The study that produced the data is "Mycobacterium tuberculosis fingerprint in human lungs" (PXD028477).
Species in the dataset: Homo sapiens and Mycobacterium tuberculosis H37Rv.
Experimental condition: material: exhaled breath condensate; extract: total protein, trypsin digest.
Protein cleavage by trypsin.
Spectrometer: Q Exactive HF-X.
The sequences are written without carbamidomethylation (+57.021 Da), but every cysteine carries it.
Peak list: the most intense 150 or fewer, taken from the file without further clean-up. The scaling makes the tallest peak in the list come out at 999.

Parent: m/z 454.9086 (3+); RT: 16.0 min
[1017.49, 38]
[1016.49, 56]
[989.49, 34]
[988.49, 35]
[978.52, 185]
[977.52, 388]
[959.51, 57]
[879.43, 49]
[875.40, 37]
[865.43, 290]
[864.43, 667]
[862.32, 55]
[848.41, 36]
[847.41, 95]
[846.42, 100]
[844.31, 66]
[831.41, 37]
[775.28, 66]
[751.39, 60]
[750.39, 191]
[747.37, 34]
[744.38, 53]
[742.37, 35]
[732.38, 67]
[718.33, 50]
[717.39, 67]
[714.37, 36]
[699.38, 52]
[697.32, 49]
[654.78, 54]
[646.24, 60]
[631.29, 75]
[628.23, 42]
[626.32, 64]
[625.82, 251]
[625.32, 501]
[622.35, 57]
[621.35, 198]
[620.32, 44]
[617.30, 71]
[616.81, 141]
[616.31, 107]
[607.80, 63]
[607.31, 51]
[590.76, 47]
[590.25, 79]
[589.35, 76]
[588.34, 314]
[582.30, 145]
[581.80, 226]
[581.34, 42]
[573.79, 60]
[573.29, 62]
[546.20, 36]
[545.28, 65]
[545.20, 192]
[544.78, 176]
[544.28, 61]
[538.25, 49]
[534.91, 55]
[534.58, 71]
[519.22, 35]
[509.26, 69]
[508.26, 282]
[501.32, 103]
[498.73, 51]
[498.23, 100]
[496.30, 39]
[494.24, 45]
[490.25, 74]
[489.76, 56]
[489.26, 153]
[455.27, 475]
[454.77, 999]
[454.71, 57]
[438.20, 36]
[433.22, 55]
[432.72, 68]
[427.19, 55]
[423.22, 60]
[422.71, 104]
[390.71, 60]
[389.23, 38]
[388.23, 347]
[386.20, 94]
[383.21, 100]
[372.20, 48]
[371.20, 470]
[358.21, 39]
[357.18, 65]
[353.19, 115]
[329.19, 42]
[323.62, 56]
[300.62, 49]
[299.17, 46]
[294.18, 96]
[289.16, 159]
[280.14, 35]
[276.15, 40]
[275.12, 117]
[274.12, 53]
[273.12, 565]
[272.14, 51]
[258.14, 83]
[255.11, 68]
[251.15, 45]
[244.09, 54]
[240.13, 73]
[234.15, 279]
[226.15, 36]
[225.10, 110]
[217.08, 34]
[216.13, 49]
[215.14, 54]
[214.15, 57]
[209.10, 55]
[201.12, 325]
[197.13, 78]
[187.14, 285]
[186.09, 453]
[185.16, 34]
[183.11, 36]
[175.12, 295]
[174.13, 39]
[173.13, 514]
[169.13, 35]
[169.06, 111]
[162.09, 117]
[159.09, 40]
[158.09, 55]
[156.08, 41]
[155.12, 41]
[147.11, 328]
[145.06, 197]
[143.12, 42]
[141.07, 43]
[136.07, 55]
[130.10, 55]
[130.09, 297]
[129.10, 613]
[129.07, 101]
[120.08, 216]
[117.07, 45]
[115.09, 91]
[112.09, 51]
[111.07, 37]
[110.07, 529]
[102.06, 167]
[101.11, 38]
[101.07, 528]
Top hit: ISGQINELHHSK
ID confidence: 99%
Formula: C58H95N19O19 | Calculated monoisotopic mass: 1361.7052 Da | Mass error: -0.9 ppm | Cleavages seen: 11 of 11 | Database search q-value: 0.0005 | Protein match: Superoxide dismutase [Fe] (sodB, P9WGE7) | Species: Mycobacterium tuberculosis
Assignments: y1 +K 147.11 | y2 +S 234.15 | y3 +H 371.20 | y4 +H 508.26 | y5 +L 621.35 | y6 +E 750.39 | y7 +N 864.43 | y7^2 432.72 | y8 +I 977.52 | y8^2 489.26 | y10^2 +GQ 581.80 | y11^2 +S 625.32 | b2 +IS 201.12 | b3 +G 258.14 | b4 +Q 386.20 | b7 +INE 742.37 | y1-18 129.10 | y1-17 130.09 | y2-18 216.13 | y3-18 353.19 | y4-18 490.25 | y6-18 732.38 | y7-18 846.42 | y7-17 847.41 | y8-18 959.51 | y9-18^2 544.28 | y9-17^2 544.78 | y10-17^2 573.29 | y11-18^2 616.31 | y11-17^2 616.81 | b2-18 183.11 | b3-18 240.13 | a2 173.13 | a4 358.21 | a7 714.37 | internal SG-28 117.07 | internal SG 145.06 | internal GQ-28 158.09 | internal GQ 186.09 | internal HS 225.10 | internal NE 244.09 | internal LH 251.15 | internal SGQ-18 255.11 | internal SGQ 273.12 | internal HH 275.12 | internal GQI 299.17 | internal INE 357.18 | internal NELH 494.24 | immonium Q 101.07 | immonium K 101.11 | immonium E 102.06 | immonium H 110.07 | immonium H iso1 111.07 | y1-18 iso1 130.10 | a2 iso1 174.13 | internal SGQ iso1 274.12 | y3 iso1 372.20 | y7^2 iso1 433.22 | y8^2 iso1 489.76 | y4 iso1 509.26 | y9-17^2 iso1 545.28 | y10-17^2 iso1 573.79 | y10^2 iso1 582.30 | y5 iso1 622.35 | y11^2 iso1 625.82 | y11^2 iso2 626.32 | y6 iso1 751.39 | y7-17 iso1 848.41 | y7 iso1 865.43 | y8 iso1 978.52